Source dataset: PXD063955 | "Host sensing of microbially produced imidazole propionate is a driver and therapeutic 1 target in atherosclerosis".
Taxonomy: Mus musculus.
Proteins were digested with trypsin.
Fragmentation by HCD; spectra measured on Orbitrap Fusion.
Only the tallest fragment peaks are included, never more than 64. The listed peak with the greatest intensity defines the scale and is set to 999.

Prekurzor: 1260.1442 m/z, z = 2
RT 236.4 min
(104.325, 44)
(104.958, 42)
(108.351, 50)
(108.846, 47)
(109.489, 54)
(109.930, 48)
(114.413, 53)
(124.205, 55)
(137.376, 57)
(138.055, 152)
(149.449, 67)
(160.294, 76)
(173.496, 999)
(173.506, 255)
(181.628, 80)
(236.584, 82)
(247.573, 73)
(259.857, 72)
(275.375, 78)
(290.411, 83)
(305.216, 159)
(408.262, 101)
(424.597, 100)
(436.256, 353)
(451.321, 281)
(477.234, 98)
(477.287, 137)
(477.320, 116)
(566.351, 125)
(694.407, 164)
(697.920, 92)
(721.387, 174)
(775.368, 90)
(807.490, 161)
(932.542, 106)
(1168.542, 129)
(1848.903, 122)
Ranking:
1. [+304.2071]-MLGDTC[+57.0215]ADC[+57.0215]GTILLQDK[+304.2071]	probable, 90%
PTMs: a TMTpro tag on the N-terminus, carbamidomethylation on C6, carbamidomethylation on C9 and a TMTpro tag on K17 | Calculated mass: 2518.2727 Da | Precursor error: +0.5 ppm | Matched intensity: 33% | Bonds covered: 7 of 16 | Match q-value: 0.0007 | Neutral mass: 2518.274 Da | Order not shown by the fragments: L2-D4, T5-D8, C9-L13
Fragment ions: cleaved tag at 305.216 | a1 at 408.262 | b1 at 436.256 | y1 at 451.321 | y2 at 566.351 | y3 at 694.407 | b4 at 721.387 | y4 at 807.490 | b8 at 1168.542